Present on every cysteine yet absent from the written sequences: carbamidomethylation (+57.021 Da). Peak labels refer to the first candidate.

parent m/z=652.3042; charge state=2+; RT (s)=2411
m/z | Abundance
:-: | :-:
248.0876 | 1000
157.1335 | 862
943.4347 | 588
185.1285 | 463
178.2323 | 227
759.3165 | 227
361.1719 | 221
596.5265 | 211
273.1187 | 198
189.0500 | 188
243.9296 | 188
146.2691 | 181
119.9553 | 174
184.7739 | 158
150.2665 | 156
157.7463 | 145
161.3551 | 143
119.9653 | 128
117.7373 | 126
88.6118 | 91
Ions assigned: 157.1335 = a2, 185.1285 = b2, 248.0876 = y2, 361.1719 = y3, 943.4347 = b9
Match: AISEELDNALND [75%]
Observed mass: 1302.594 Da

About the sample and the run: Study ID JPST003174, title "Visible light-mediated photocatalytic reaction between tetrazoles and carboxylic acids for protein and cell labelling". Recorded for this sample: material: aldolase protein. Enzymatic digestion was performed using trypsin. Fragment ions were generated by HCD.